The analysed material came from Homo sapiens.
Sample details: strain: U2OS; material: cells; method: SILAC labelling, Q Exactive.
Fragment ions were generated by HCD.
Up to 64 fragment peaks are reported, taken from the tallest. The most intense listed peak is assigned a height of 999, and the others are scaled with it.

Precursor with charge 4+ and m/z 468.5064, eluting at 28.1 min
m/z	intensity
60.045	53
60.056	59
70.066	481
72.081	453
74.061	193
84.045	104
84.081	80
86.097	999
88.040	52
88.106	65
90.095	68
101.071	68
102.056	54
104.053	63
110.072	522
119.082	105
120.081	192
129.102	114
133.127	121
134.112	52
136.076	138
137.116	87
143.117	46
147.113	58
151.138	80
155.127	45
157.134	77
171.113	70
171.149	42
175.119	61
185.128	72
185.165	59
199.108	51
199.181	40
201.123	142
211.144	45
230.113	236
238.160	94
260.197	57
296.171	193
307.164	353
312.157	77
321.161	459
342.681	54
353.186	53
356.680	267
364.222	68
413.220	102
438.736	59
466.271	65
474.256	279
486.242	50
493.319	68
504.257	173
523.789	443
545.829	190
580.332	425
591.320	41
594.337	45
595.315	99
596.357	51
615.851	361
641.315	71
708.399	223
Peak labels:
y1 +R: 175.119
y4++ +RYP: 296.171
y7++ +GID: 438.736
y8++ +A: 474.256
y9++ +V: 523.789
y10++ +L: 580.332
y11++ +A: 615.851
b4: 504.257
b5 +H: 641.315
b5++: 321.161
b6++ +A: 356.680
b7++ +L: 413.220
b4-H2O: 486.242
b5-H2O++: 312.157
int. VA-CO: 143.117
int. AL-CO: 157.134
int. VA: 171.113
int. AL: 185.128
S immonium: 60.045
P immonium: 70.066
V immonium: 72.081
L/I immonium: 86.097
D immonium: 88.040
H immonium: 110.072
Y immonium: 136.076
Match: RPYSHALVAGIDRYPR
Match probability: 0.99
Molecular formula: C84H131N27O22 | Calculated mass: 1869.9962 Da | Explained intensity: 62% | Protein: Large ribosomal subunit protein eL27 (RPL27, P61353) | Protein positions: 36-51 | Order not fixed by the main ion series: R1-S4, G10-D12, R13-P15